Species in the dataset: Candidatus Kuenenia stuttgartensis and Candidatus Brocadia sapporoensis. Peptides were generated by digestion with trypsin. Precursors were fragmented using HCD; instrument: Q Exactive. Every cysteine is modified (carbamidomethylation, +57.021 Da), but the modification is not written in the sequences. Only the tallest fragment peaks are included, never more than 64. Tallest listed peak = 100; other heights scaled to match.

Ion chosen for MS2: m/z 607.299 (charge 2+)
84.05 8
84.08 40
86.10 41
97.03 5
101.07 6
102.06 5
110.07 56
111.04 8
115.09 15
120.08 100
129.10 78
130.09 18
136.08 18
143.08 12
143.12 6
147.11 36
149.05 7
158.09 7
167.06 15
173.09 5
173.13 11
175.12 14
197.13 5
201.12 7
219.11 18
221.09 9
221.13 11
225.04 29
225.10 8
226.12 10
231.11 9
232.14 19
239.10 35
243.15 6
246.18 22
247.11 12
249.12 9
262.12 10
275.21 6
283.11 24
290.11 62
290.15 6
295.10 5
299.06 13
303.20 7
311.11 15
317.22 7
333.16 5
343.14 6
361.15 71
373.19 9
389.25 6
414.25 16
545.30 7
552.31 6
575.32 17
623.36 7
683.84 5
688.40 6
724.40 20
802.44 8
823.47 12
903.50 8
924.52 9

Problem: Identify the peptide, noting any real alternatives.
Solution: M(ox)YTNLGSQGVK
Confidence in the match: 99%
Not ruled out: none

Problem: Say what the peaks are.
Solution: 147.11: y1 | 246.18: y2 | 303.20: y3 | 575.32: y6 | 688.40: y7 | 802.44: y8 | 903.50: y9 | 311.11: b2 | 129.10: y1-H2O | 130.09: y1-NH3 | 247.11: b2-CH4SO | 283.11: a2 | 84.05: imm(Q-NH3) | 84.08: imm(K-NH3) | 86.10: imm(L/I) | 101.07: imm(Q) | 136.08: imm(Y)
Looks chimeric with: AAFTVTAYNKK (2+), giving 143.08: b2 | 275.21: y2 | 290.15: b3 | 389.25: y3 | 552.31: y4 | 623.36: y5 | 724.40: y6 | 823.47: y7 | 924.52: y8